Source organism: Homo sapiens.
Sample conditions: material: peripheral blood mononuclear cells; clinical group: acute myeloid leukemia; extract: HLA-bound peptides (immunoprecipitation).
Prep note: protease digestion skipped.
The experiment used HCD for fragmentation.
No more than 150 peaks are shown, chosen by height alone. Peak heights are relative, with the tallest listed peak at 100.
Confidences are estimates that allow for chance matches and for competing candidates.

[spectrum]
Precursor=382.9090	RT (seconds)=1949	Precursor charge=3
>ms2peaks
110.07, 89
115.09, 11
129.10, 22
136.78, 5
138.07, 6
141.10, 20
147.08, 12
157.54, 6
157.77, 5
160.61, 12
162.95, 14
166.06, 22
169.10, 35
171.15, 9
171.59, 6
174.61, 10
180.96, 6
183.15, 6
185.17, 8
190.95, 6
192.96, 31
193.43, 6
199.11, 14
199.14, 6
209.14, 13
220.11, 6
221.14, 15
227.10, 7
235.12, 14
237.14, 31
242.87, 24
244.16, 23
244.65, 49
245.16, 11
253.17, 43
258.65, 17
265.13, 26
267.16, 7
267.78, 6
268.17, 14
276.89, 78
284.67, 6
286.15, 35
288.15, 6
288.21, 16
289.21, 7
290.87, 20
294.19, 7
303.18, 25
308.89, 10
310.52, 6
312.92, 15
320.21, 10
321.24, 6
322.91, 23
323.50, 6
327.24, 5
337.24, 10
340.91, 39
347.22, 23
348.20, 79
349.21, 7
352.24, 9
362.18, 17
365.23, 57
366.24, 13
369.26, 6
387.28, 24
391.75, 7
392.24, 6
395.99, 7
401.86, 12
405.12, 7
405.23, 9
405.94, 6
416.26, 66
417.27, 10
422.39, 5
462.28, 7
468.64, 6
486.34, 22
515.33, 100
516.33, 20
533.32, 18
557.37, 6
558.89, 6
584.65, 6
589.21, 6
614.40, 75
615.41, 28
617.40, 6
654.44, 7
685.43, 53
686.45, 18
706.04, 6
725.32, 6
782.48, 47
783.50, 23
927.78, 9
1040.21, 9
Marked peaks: [(147.08, "y1 +Q"), (303.18, "y2 +R"), (416.26, "y3 +I"), (515.33, "y4 +V"), (614.40, "y5 +V"), (685.43, "y6 +A"), (782.48, "y7 +P"), (391.75, "y7^2"), (365.23, "b3 +KVH"), (462.28, "b4 +P"), (533.32, "b5 +A"), (267.16, "b5^2"), (286.15, "y2-17"), (347.22, "b3-18"), (348.20, "b3-17"), (174.61, "b3-17^2"), (258.65, "b5-17^2"), (337.24, "a3"), (141.10, "int(PA-28)"), (169.10, "int(PA)"), (171.15, "int(VV-28)"), (199.14, "int(VV)"), (209.14, "int(VH-28)"), (235.12, "int(HP)"), (237.14, "int(VH)"), (268.17, "int(PAV)"), (369.26, "int(VIR)"), (110.07, "Imm-H"), (349.21, "b3-17+i"), (366.24, "b3+i"), (417.27, "y3+i"), (516.33, "y4+i"), (615.41, "y5+i")]
Top candidate: KVHPAVVIRQ (near certain)
Formula: C52H91N17O12
Error: +1.6 ppm
Matched intensity: 52%
Bond coverage: 7 of 9
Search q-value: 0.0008
Measured neutral mass: 1145.705 Da